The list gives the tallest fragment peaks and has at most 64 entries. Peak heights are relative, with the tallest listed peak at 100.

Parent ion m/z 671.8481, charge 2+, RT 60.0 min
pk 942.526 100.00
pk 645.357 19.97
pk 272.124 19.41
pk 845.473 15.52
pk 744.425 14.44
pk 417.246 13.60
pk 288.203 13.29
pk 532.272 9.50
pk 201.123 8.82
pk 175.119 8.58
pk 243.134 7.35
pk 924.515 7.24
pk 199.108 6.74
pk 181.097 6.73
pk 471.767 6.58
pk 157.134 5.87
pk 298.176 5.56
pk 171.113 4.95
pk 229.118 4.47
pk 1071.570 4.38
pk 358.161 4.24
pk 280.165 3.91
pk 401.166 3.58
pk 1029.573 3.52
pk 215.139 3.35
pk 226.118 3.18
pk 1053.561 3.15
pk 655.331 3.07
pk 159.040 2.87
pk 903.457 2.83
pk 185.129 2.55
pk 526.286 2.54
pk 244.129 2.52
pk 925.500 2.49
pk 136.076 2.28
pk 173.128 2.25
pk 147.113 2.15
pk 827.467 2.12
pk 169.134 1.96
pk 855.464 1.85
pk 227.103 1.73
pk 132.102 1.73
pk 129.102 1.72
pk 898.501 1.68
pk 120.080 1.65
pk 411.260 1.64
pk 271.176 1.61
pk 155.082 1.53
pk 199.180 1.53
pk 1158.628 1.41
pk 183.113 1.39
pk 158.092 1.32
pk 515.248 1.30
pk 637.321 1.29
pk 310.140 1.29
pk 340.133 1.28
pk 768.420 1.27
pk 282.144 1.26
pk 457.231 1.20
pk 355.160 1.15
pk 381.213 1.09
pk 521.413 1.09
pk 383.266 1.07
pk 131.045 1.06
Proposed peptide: (carb)-DLEPTVIDEIR
How sure: 0.99
Calculated monoisotopic mass: 1341.6776 Da | Precursor error: +3.0 ppm | Share of listed intensity explained: 87% | Protein match: Tubulin alpha-4A chain (TUBA4A, P68366) | Protein's organism: Homo sapiens | Measured neutral mass: 1341.682 Da | Residues the ladder does not order: none
Fragment matches: a1 = 131.045 | y1-NH3 = 158.092 | b1 = 159.040 | internal PT-CO = 171.113 | internal TV-CO = 173.128 | y1 = 175.119 | internal PT-H2O = 181.097 | internal TV-H2O = 183.113 | internal PT = 199.108 | internal TV = 201.123 | internal LE-CO = 215.139 | internal EP = 227.103 | internal ID = 229.118 | internal LE = 243.134 | a2 = 244.129 | y2-NH3 = 271.176 | b2 = 272.124 | internal PTV-H2O = 280.165 | y2 = 288.203 | internal PTV = 298.176 | internal IDE = 358.161 | b3 = 401.166 | internal PTVI = 411.260 | y3 = 417.246 | internal VIDE = 457.231 | y8²⁺ = 471.767 | y4-NH3 = 515.248 | internal PTVID = 526.286 | y4 = 532.272 | y5 = 645.357 | internal PTVIDE = 655.331 | y6 = 744.425 | y7-H2O = 827.467 | y7 = 845.473 | y8-H2O = 924.515 | y8-NH3 = 925.500 | y8 = 942.526 | y9-H2O = 1053.561 | y9 = 1071.570

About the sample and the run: organism=Homo sapiens. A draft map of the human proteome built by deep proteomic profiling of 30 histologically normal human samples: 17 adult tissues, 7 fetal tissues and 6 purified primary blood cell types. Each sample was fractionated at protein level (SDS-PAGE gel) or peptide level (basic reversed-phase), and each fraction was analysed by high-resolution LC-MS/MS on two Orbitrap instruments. Sample conditions: clinical group: histologically normal; time: adult; material: monocytes; extract: basic reversed-phase peptide fractionation; method: basic reversed-phase fractionation, LTQ Orbitrap Elite; fraction: 26. Fragmented by HCD.